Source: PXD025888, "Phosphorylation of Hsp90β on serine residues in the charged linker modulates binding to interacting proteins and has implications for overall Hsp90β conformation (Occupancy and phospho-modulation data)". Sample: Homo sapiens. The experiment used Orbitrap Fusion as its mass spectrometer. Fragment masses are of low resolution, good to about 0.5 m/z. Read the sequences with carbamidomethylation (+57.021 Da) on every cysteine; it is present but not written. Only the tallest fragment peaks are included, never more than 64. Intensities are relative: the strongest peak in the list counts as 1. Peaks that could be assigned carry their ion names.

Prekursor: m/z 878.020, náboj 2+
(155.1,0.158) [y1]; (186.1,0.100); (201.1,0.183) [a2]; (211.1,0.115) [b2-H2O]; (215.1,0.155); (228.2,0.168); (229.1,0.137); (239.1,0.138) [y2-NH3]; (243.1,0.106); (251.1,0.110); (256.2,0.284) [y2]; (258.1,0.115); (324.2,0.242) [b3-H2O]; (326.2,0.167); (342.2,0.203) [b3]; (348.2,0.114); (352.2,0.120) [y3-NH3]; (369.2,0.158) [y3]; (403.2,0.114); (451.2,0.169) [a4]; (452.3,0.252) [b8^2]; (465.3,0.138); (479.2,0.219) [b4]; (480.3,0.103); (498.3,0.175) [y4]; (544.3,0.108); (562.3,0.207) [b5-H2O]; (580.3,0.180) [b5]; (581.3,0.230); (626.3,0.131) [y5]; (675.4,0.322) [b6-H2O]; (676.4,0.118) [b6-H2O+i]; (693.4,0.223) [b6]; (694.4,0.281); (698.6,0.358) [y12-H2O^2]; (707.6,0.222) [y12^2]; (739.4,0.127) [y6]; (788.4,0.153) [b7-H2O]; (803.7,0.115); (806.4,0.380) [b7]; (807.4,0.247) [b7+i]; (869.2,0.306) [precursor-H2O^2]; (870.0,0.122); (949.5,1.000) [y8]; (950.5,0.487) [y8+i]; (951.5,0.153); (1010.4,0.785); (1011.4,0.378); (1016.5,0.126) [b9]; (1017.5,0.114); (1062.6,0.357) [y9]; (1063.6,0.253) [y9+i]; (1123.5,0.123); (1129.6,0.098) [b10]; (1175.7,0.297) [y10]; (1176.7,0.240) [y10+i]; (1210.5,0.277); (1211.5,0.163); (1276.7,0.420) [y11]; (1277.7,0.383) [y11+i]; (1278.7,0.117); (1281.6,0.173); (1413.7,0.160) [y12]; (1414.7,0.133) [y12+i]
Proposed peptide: MPLHTIIPLLQELTK(+8)
Posterior probability: 99%
Modified residues: a heavy SILAC label on K15
Theoretical neutral mass: 1754.0256 Da
Protein match: WD repeat-containing protein 43 (WDR43, Q15061)
Protein positions: 497-511
Observed mass: 1754.025 Da
Order not fixed by the main ion series: M1-L3